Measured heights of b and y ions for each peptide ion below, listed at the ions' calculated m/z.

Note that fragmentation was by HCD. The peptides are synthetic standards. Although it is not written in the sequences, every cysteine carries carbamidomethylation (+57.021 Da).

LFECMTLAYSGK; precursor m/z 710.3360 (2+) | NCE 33
[147.113,17] (y1)
[204.134,33] (y2)
[261.160,100] (b2)
[291.166,80] (y3)
[390.202,17] (b3)
[454.230,82] (y4)
[515.738,6] (y9++)
[525.267,90] (y5)
[550.233,6] (b4)
[580.260,3] (y10++)
[638.351,45] (y6)
[653.794,1] (y11++)
[739.398,74] (y7)
[870.439,61] (y8)
[1030.470,76] (y9)
[1159.512,81] (y10)
[1306.581,13] (y11)

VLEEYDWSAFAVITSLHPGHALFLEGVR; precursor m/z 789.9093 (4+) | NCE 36
[175.119,6] (y1)
[213.160,23] (b2)
[331.209,10] (y3)
[342.202,5] (b3)
[460.251,2] (y4)
[471.245,2] (b4)
[573.336,6] (y5)
[598.333,13] (y11++)
[666.862,11] (y12++)
[720.404,9] (y6)
[749.335,2] (b6)
[766.920,8] (y14++)
[817.444,24] (y15++)
[833.488,8] (y7)
[873.986,22] (y16++)
[904.525,8] (y8)
[923.520,13] (y17++)
[959.039,15] (y18++)
[1032.573,6] (y19++)
[1041.584,7] (y9)
[1068.092,5] (y20++)
[1093.484,4] (b9)
[1098.605,11] (y10)
[1111.608,7] (y21++)
[1195.658,100] (y11)
[1204.647,2] (y22++)
[1332.717,15] (y12)
[1445.801,2] (y13)
[1532.833,2] (y14)
[1633.881,5] (y15)
[1746.965,2] (y16)

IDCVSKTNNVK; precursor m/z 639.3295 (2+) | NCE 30
[147.113,26] (y1)
[229.118,10] (b2)
[246.181,8] (y2)
[389.149,43] (b3)
[474.267,6] (y4)
[488.217,4] (b4)
[516.743,17] (b9++)
[525.274,100] (y9++)
[575.315,17] (y5)
[582.788,85] (y10++)
[703.410,12] (y6)
[790.442,70] (y7)
[889.510,27] (y8)
[918.435,2] (b8)
[1032.478,16] (b9)
[1049.541,19] (y9)
[1131.546,8] (b10)
[1164.568,9] (y10)